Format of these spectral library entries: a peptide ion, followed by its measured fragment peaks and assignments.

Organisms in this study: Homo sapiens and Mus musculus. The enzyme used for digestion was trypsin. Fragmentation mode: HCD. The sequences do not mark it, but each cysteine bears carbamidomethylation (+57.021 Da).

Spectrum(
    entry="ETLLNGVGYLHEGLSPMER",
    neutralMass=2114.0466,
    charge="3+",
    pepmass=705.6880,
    mass_to_charge=np.array([110.071,120.081,129.065,129.102,130.065,130.086,136.075,147.112,155.081,157.097,159.091,167.082,173.128,175.118,185.092,199.107,200.102,201.123,213.087,218.150,227.102,279.095,298.138,326.165,343.186,344.183,411.188,444.245,460.182,462.195,478.192,522.750,528.259,532.253,534.248,545.294,546.288,625.260,644.352,652.796,653.302,685.354,694.832,695.335,696.835,702.359,745.418,746.407,772.881,773.372,789.387,809.359,821.382,829.897,860.434,886.435,918.427,952.478,1020.529,1055.480,1056.506,1067.499,1078.508,1168.575]),
    intensity=np.array([22,63,33,27,53,15,63,39,21,16,39,13,13,27,31,28,35,14,15,48,57,13,24,32,27,14,27,100,12,16,19,15,15,14,17,68,19,17,19,13,13,16,20,22,16,14,43,19,25,22,24,16,15,44,55,16,22,13,14,25,18,57,15,13]),
    ion=["immonium H","","","","","","immonium Y","","","","","","","y1","","","","","b2-H2O","","","","","b3-H2O","","b3","","","","","","","y9++","y4","","","","","","","","","y12++","y12++ isotope","","","","","y14++","","y7","","y15-NH3++","y15++","","y16++","y8","","","y9","","","","y10"]
)
ID confidence: confident

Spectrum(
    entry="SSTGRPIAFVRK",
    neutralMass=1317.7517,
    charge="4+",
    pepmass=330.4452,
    mass_to_charge=np.array([110.071,112.087,116.071,120.081,129.066,129.102,130.086,136.075,143.081,143.117,147.076,147.113,161.092,171.077,175.071,175.119,183.149,189.086,197.104,200.109,214.130,233.129,240.158,244.171,249.163,262.151,274.187,274.669,275.178,281.639,292.680,299.681,299.933,301.684,303.214,310.697,315.176,348.554,350.214,356.541,382.233,387.698,396.272,399.205,399.573,402.283,406.752,416.302,421.256,438.752,458.280,487.339,492.290,508.803,513.808,522.327,525.315,549.350,562.272,572.850,577.844,596.349,620.389,830.524]),
    intensity=np.array([18,8,27,70,32,28,19,10,20,8,53,27,18,7,21,18,8,10,10,10,11,31,10,13,37,9,10,16,20,9,8,19,10,9,13,11,14,8,8,9,11,7,15,40,11,34,30,7,20,33,32,9,13,18,14,100,12,64,45,43,8,16,47,17]),
    ion=["","immonium R-NH3","","immonium F","","y1-H2O","y1-NH3","","","","a2","y1","internal ST-CO","internal ST-H2O","b2","","","internal ST","","","internal GR","","","","","","","","y4++","","","","","","y2","y5++","internal TGR","y9+++","","","y10+++","","","","","y3","","","","","","","","","y9-NH3++","y9++","","y4","","y10++","","","y5","y7"]
)
ID confidence: confident

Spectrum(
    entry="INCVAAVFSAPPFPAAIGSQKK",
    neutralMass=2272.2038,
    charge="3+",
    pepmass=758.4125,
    mass_to_charge=np.array([110.071,120.081,129.102,130.086,133.043,136.076,141.102,147.113,169.097,175.119,183.113,197.129,200.139,211.108,217.097,228.134,235.145,240.135,242.151,261.152,275.082,283.141,288.134,288.203,297.156,317.694,331.144,342.182,353.214,374.149,388.165,396.224,445.187,450.273,501.249,516.220,521.293,547.320,572.333,620.856,629.318,660.397,728.376,741.385,773.427,790.736,834.435,888.432,893.991,899.532,917.450,946.455,966.499,984.473,1027.487,1033.502,1046.609,1053.525,1094.582,1143.654,1240.704,1311.740,1398.763,1545.848]),
    intensity=np.array([13,27,16,5,7,17,4,9,5,7,4,4,4,4,5,11,4,4,5,8,5,5,4,15,8,9,4,8,4,4,12,6,4,6,4,6,5,6,5,100,9,5,8,4,8,5,7,4,4,32,4,5,4,5,5,4,6,4,4,26,67,5,6,5]),
    ion=["","immonium F","y1-H2O","y1-NH3","immonium C(cam)","","internal AP-CO","y1","internal AP","","","","a2","b2-NH3","","b2","","internal PAA","internal VAA","","internal NC","","","","","","internal CVA","internal PPF","","internal NCV","b3","","internal NCVA","y9++","","","","y5","y11++","y12++","","y6","b7","","y15++","","","","y18++","y9","","","","","","b10","y10","","","y11","y12","y13","y14","y15"]
)
ID confidence: fairly confident

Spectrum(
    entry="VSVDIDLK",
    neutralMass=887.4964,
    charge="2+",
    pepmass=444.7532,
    mass_to_charge=np.array([110.071,115.087,120.081,127.087,129.102,130.086,132.081,136.076,143.082,143.118,147.113,155.081,157.061,159.113,161.092,171.113,173.128,175.119,185.165,186.124,187.088,187.108,199.181,200.103,201.123,213.159,227.176,232.140,246.181,260.197,262.140,270.123,299.174,339.171,350.180,361.209,393.709,397.187,416.212,427.202,428.261,433.224,435.715,442.243,474.291,488.309,545.339,546.309,571.294,573.361,580.290,603.333,615.848,658.393,659.395,660.395,677.333,689.359,702.404,734.351,773.469,789.433,792.406,858.387]),
    intensity=np.array([35,17,50,43,100,41,10,27,15,33,93,18,11,31,13,15,22,50,27,15,12,24,83,14,35,19,26,16,30,32,36,22,15,13,13,31,12,13,12,13,16,25,11,11,36,15,15,28,11,32,14,15,11,12,52,84,19,17,27,38,19,37,11,12]),
    ion=["","","","","y1-H2O","y1-NH3","","","","","y1","","","a2","","","","","","","","b2","","","","","","","","y2","","","","","","","","","","","","","","","","y4","","","","","","y5","","","","","","","y6","","","y7","",""]
)
ID confidence: confident